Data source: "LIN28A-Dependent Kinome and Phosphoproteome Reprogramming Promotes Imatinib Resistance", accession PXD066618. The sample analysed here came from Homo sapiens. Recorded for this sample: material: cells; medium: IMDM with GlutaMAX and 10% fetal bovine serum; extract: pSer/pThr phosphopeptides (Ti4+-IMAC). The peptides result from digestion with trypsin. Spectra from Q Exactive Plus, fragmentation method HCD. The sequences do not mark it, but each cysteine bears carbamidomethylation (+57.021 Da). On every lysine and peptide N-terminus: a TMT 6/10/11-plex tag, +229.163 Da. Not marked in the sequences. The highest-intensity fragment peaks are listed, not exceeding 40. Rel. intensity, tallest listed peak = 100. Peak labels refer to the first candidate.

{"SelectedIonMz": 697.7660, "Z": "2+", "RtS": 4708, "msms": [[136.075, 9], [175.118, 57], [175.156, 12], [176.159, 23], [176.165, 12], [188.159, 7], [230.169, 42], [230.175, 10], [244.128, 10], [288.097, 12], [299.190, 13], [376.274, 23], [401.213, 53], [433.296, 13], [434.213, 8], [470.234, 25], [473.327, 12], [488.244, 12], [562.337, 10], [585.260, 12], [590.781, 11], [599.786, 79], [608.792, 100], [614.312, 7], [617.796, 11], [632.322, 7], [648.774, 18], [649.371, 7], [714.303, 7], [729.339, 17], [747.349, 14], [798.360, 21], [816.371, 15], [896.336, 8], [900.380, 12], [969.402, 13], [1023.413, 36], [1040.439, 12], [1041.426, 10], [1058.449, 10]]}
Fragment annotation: y1 (175.118), y3 (401.213), y4-H3PO4 (470.234), y5-H3PO4 (585.260), y6-H3PO4 (714.303), y7-H3PO4 (900.380), b3-H3PO4 (614.312), b4-H3PO4 (729.339), b5-H3PO4 (896.336), prec-H3PO4(2+) (648.774), tag ion (230.169)
What it could be:
1) S[+79.9663]WEDS[+79.9663]PER - 0.99
Mods: phosphorylation on S1 and phosphorylation on S5 | Elemental formula: C50[13C]4H82N13[15N]O25P2 | Theoretical neutral mass: 1393.5155 Da | Explained intensity: 33% | Bond coverage: 2 of 7 | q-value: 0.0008 | Protein: Tight junction protein 2 (TJP2, Q9UDY2) | Protein positions: 170-177 | Taxon: Homo sapiens | Neutral mass: 1393.517 Da